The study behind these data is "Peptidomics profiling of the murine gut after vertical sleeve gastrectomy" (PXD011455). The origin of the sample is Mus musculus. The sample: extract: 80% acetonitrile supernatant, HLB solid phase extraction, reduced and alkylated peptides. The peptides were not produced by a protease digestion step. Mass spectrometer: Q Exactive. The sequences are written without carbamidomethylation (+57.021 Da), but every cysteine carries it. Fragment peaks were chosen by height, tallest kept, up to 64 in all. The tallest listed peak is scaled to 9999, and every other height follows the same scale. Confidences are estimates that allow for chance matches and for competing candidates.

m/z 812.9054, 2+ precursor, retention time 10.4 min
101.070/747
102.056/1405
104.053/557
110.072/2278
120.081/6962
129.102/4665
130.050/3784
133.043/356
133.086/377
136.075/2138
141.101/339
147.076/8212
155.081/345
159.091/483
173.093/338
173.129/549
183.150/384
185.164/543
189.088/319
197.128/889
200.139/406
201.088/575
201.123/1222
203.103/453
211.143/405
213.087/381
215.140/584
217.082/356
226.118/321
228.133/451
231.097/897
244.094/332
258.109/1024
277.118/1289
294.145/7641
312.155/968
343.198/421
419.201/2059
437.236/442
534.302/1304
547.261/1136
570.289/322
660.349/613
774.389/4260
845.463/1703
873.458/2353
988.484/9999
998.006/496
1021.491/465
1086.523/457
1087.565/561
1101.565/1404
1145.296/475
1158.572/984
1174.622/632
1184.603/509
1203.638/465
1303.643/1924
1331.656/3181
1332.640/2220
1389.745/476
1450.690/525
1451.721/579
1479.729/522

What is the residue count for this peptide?
It has 14 residues.

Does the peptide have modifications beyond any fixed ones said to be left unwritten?
Nope.

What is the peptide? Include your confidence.
RFDGALNVDLTEFQ (99%)

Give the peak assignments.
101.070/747 imm(Q)
102.056/1405 imm(E)
104.053/557 unassigned
110.072/2278 unassigned
120.081/6962 imm(F)
129.102/4665 unassigned
130.050/3784 y1-NH3
133.043/356 unassigned
133.086/377 unassigned
136.075/2138 unassigned
141.101/339 unassigned
147.076/8212 y1
155.081/345 unassigned
159.091/483 unassigned
173.093/338 unassigned
173.129/549 unassigned
183.150/384 unassigned
185.164/543 unassigned
189.088/319 unassigned
197.128/889 internal-LT-H2O
200.139/406 internal-LN-CO
201.088/575 unassigned
201.123/1222 unassigned
203.103/453 internal-TE-CO
211.143/405 unassigned
213.087/381 internal-TE-H2O
215.140/584 internal-LT
217.082/356 unassigned
226.118/321 unassigned
228.133/451 internal-LN
231.097/897 internal-TE
244.094/332 internal-DGA
258.109/1024 unassigned
277.118/1289 y2-NH3
294.145/7641 y2
312.155/968 unassigned
343.198/421 unassigned
419.201/2059 b3
437.236/442 b8(2+)
534.302/1304 unassigned
547.261/1136 b5
570.289/322 unassigned
660.349/613 b6
774.389/4260 b7
845.463/1703 a8
873.458/2353 b8
988.484/9999 b9
998.006/496 unassigned
1021.491/465 unassigned
1086.523/457 unassigned
1087.565/561 unassigned
1101.565/1404 b10
1145.296/475 unassigned
1158.572/984 unassigned
1174.622/632 unassigned
1184.603/509 b11-H2O
1203.638/465 unassigned
1303.643/1924 unassigned
1331.656/3181 b12
1332.640/2220 unassigned
1389.745/476 unassigned
1450.690/525 y13-H2O
1451.721/579 unassigned
1479.729/522 unassigned

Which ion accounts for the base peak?
m/z 988.484, ion b9, the first 9 residues (RFDGALNVD), charge 1+.

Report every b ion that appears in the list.
b3, b5, b6, b7, b8, b9, b10 and b12.